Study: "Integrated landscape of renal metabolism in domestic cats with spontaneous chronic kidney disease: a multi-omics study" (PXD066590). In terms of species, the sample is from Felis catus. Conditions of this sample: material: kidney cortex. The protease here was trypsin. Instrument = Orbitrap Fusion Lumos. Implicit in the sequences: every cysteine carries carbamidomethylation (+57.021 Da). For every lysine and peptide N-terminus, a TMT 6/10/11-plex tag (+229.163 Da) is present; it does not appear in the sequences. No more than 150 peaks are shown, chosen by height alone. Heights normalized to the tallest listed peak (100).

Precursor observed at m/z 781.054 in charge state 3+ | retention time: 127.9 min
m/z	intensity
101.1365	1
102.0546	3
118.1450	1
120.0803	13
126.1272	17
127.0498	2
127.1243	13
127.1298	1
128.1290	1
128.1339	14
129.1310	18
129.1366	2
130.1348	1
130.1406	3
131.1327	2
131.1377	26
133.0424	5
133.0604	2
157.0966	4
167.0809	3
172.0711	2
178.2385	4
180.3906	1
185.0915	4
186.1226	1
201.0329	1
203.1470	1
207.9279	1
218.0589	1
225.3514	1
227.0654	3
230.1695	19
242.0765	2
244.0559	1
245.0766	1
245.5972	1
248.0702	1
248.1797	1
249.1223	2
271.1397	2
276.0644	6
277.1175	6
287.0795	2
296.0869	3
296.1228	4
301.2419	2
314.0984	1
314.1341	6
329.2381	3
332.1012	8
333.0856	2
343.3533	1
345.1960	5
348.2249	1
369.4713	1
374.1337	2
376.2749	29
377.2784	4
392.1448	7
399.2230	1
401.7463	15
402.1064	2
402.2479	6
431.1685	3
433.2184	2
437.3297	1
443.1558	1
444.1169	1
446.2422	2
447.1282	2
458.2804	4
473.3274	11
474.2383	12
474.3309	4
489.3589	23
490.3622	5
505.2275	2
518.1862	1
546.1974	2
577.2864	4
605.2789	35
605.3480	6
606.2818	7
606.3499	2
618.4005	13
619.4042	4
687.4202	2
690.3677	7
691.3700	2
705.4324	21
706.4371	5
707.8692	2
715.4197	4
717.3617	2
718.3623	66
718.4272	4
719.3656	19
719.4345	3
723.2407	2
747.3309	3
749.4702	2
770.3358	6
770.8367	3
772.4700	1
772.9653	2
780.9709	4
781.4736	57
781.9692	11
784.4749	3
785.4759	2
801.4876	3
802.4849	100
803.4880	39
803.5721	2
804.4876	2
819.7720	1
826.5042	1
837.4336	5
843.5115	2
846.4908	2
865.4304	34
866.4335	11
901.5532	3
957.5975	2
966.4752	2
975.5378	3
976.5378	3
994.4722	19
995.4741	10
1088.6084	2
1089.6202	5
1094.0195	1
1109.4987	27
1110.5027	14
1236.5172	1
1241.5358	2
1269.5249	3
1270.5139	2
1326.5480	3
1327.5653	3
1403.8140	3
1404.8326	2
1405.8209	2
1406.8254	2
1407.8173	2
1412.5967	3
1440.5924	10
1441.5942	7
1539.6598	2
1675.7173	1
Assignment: DEMIFEDCGNVPSEIK
Match probability: 0.99
Could also be: n/a
Modifications: only the fixed ones | Theoretical neutral mass: 2340.1383 Da | Bonds covered: 15 of 15 | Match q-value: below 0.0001 | Protein: Sodium/potassium-transporting ATPase subunit beta (ATP1B1, A0ABI7W9M3) | Residues: 119-134 | Taxon: Felis catus | Order not fixed by the main ion series: none
Identified fragments: 802.4849: y5 | 718.3623: b4 | 803.4880: y5 isotope | 605.2789: b3 | 865.4304: b5 | 376.2749: y1 | 1109.4987: b7 | 131.1377: reporter ion | 489.3589: y2 | 705.4324: y4 | 230.1695: tag ion | 719.3656: b4 isotope | 994.4722: b6 | 129.1310: reporter ion | 126.1272: reporter ion | 401.7463: y5++ | 1110.5027: b7 isotope | 128.1339: reporter ion | 618.4005: y3 | 120.0803: immonium F | 127.1243: reporter ion | 474.2383: b2 | 866.4335: b5 isotope | 995.4741: b6 isotope | 1440.5924: b10 | 332.1012: int. CGN | 606.2818: b3 isotope | 690.3677: a4 | 392.1448: int. FED | 1441.5942: b10 isotope | 402.2479: y5++ isotope | 276.0644: int. DC | 277.1175: int. FE | 314.1341: int. PSE | 706.4371: y4 isotope | 133.0424: immonium C(cam) | 345.1960: b1 | 490.3622: y2 isotope | 837.4336: a5 | 296.1228: int. PSE-H2O | 157.0966: int. PS-CO | 577.2864: a3 | 185.0915: int. PS | 377.2784: y1 isotope | 619.4042: y3 isotope | 1326.5480: b9 | 784.4749: y5-H2O | 1269.5249: b8 | 167.0809: int. PS-H2O | 102.0546: immonium E | 431.1685: int. CGNV | 227.0654: int. ED-H2O | 130.1406: reporter ion | 1412.5967: a10 | 901.5532: y6 | 785.4759: y5-H2O isotope | 966.4752: a6 | 691.3700: a4 isotope | 249.1223: int. FE-CO | 804.4876: y5 2nd isotope | 446.2422: a2 | 1241.5358: a8 | 271.1397: int. GNV | 131.1327: reporter ion | 1539.6598: b11 | 687.4202: y4-H2O | 129.1366: reporter ion | 505.2275: int. IFED | 447.1282: int. DCGN | 172.0711: int. GN | 374.1337: int. FED-H2O | 333.0856: int. DCG | 130.1348: reporter ion | 127.1298: reporter ion | 218.0589: int. CG | 248.0702: int. DC-CO | 245.0766: int. ED | 128.1290: reporter ion